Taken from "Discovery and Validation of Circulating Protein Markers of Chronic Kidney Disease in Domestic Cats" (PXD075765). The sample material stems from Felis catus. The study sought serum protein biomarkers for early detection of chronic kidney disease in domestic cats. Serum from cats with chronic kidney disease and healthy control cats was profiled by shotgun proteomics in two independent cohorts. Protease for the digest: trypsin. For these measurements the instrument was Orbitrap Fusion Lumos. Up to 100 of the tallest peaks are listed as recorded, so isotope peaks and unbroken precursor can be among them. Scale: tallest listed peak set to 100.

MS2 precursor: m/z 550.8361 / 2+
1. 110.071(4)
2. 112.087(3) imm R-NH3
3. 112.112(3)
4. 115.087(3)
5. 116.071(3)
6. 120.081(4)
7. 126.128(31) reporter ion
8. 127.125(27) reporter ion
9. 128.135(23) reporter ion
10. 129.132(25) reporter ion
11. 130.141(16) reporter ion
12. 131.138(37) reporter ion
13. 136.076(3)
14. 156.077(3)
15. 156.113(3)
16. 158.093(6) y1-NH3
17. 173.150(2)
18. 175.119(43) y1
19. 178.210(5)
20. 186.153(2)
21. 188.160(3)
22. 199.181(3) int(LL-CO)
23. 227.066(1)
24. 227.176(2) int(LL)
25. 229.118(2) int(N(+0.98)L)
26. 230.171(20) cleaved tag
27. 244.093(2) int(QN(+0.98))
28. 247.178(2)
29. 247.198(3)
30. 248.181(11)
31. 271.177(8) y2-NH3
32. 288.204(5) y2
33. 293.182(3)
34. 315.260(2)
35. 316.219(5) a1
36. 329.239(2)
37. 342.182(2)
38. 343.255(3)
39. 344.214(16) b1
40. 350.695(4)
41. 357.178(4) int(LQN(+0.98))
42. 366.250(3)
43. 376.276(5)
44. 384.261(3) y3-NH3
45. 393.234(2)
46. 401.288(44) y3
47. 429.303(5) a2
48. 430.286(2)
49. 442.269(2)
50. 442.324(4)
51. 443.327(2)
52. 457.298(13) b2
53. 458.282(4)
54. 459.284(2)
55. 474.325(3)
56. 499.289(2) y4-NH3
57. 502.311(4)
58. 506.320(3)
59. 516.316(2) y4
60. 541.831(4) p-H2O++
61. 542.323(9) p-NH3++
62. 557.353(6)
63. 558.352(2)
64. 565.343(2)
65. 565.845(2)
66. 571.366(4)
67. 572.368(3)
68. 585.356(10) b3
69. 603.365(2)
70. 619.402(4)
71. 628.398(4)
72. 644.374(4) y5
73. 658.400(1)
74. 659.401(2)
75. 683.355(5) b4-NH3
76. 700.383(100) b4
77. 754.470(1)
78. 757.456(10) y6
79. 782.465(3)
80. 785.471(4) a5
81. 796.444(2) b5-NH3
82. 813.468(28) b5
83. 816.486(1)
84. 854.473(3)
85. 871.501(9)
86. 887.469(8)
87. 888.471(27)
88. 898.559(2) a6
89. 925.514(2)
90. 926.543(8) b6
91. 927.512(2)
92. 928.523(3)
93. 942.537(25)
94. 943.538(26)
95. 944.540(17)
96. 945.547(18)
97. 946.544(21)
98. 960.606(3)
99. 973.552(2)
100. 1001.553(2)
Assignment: (+229.16)-NLQN(+0.98)LLR, tentative, 50%; or (+229.16)-NIQN(+0.98)LLR, tentative, 50%